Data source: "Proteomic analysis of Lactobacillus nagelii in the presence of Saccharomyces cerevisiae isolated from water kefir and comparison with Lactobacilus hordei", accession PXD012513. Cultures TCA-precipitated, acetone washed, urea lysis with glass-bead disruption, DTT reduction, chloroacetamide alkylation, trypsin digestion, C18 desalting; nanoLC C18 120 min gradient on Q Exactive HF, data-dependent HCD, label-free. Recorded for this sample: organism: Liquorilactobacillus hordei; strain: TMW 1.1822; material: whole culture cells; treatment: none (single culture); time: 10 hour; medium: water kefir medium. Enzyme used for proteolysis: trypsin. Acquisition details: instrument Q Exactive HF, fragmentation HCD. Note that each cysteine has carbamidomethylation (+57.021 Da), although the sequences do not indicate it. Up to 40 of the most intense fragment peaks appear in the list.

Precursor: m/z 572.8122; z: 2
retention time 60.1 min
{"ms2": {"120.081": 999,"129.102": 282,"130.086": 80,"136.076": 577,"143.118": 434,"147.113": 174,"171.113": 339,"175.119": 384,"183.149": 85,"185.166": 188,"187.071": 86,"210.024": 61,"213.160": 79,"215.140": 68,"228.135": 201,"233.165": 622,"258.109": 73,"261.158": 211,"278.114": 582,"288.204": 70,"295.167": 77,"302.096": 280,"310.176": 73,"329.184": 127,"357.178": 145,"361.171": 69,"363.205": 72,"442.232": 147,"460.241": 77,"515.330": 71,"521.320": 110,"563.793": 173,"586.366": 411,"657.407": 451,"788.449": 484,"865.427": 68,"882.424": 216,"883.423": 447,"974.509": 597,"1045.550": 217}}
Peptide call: VAGEMAAQVLR
Estimated probability: 0.99
PTMs: none
Molecular formula: C48H85N15O15S
Precursor error: +2.5 ppm
Explained intensity: 40%
Cleavages seen: 9 of 10
Peak labels: 143.118 (a2); 171.113 (b2); 175.119 (y1); 228.135 (b3); 258.109 (internal-AGE); 288.204 (y2); 329.184 (a4); 357.178 (b4); 515.330 (y4); 586.366 (y5); 657.407 (y6); 788.449 (y7); 974.509 (y9); 1045.550 (y10)